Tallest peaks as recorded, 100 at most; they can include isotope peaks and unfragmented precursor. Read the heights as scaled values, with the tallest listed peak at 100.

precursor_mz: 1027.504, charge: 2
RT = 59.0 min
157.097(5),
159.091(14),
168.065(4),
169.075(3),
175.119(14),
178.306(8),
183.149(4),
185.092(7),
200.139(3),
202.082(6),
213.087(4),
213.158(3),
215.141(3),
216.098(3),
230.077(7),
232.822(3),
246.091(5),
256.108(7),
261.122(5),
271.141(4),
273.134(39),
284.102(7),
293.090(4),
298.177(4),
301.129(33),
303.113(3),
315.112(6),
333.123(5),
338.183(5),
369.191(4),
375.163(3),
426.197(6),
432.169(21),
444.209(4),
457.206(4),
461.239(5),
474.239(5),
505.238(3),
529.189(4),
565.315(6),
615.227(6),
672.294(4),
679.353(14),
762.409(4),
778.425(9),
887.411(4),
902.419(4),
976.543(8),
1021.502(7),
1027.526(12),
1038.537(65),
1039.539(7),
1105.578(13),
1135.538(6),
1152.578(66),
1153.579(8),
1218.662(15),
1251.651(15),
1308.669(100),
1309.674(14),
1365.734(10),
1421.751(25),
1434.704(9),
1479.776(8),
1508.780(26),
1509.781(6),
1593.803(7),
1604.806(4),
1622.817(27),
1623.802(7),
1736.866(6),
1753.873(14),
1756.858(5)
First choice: NWMNSIGVNPYVNNLYR, 99%
Mods: none | Chemical formula: C92H136N26O26S | Backbone bonds with an ion: 13 of 16 | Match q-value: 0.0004 | Residues the ladder does not order: N1-W2, P10-Y11, N14-L15
Assigned peaks: [(157.097, "GV internal"), (159.091, "immonium W"), (175.119, "y1"), (202.082, "NS internal"), (246.091, "MN internal"), (261.122, "PY internal"), (271.141, "GVN internal"), (273.134, "a2"), (284.102, "b2-NH3"), (301.129, "b2"), (315.112, "MNS-H2O internal"), (333.123, "MNS internal"), (338.183, "y2"), (375.163, "NPY internal"), (432.169, "b3"), (505.238, "NNLY internal"), (529.189, "b4-NH3"), (565.315, "y4"), (615.227, "b5-H2O"), (679.353, "y5"), (778.425, "y6"), (902.419, "b8"), (1021.502, "y8-NH3"), (1038.537, "y8"), (1039.539, "y8 isotope"), (1152.578, "y9"), (1153.579, "y9 isotope"), (1251.651, "y10"), (1308.669, "y11"), (1309.674, "y11 isotope"), (1421.751, "y12"), (1508.780, "y13"), (1509.781, "y13 isotope"), (1604.806, "y14-H2O"), (1622.817, "y14"), (1753.873, "y15")]

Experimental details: Conditions of this sample: organism: Meandrina meandrites; material: coral nubbin (tissue with skeleton). For digestion, trypsin was used. Measured on Orbitrap Fusion Lumos.